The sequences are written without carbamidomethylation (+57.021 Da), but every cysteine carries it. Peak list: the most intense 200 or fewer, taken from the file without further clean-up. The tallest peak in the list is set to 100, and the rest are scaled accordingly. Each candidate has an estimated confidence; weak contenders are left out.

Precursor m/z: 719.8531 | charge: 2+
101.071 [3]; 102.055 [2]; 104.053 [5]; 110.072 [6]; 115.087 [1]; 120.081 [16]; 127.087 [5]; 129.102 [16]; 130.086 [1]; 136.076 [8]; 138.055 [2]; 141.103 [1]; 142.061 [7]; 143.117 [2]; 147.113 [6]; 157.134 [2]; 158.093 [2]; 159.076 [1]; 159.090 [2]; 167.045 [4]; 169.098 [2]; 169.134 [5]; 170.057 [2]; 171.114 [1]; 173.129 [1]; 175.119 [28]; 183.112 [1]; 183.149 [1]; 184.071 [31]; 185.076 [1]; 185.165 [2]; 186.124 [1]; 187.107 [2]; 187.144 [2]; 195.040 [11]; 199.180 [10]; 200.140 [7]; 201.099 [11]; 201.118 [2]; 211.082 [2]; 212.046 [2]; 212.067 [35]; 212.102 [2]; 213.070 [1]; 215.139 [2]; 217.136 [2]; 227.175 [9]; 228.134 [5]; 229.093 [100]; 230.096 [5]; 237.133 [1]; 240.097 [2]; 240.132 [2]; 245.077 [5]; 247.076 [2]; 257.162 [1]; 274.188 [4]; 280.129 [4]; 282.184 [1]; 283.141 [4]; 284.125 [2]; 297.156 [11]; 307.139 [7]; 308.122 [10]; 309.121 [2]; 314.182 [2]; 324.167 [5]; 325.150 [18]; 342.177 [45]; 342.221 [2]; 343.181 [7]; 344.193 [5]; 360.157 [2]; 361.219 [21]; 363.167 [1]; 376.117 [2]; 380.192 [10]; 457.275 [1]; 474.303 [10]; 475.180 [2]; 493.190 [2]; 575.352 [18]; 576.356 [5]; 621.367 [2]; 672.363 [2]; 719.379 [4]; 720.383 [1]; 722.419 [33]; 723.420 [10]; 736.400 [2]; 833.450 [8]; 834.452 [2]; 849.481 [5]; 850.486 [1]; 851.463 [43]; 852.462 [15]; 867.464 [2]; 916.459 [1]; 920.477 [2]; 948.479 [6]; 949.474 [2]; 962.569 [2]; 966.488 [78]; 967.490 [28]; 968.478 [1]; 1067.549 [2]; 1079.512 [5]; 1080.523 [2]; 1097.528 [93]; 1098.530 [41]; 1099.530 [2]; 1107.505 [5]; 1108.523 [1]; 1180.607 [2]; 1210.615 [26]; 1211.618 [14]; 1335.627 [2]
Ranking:
1) NNLMDEFTISVR [99%]
Mods: none
Elemental formula: C61H99N17O21S
Mass error: -0.4 ppm
Bond coverage: 10 of 11
Precursor neutral mass: 1437.692 Da
Peak labels: 229.093 b2 | 1097.528 y9 | 966.488 y8 | 342.177 b3 | 851.463 y7 | 1098.530 y9 iso1 | 212.067 b2-NH3 | 722.419 y6 | 175.119 y1 | 967.490 y8 iso1 | 1210.615 y10 | 361.219 y3 | 575.352 y5 | 325.150 b3-NH3 | 120.081 F immonium | 852.462 y7 iso1 | 1211.618 y10 iso1 | 201.099 a2 | 723.420 y6 iso1 | 474.303 y4 | 833.450 y7-H2O | 343.181 b3 iso1 | 200.140 int(NL-CO) | 948.479 y8-H2O | 230.096 b2 iso1 | 245.077 int(DE) | 104.053 M immonium | 344.193 y3-NH3 | 324.167 b3-H2O | 576.356 y5 iso1 | 1079.512 y9-H2O | 228.134 int(NL) | 274.188 y2 | 211.082 b2-H2O | 314.182 a3 | 215.139 int(TI) | 949.474 y8-H2O iso1 | 834.452 y7-H2O iso1 | 360.157 int(LMD) | 158.093 y1-NH3 | 187.107 int(SV) | 169.098 int(SV-H2O) | 376.117 int(MDE) | 187.144 int(TI-CO) | 102.055 E immonium | 1099.530 y9 iso2 | 493.190 int(DEFT) | 1080.523 y9-H2O iso1 | 247.076 int(MD) | 457.275 y4-NH3 | 213.070 b2-NH3 iso1 | 257.162 y2-NH3

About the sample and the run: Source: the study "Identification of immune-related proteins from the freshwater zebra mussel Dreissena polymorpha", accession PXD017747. Species: Dreissena polymorpha. Digestion protease: trypsin. The mass spectrometer used for acquisition was Q Exactive HF.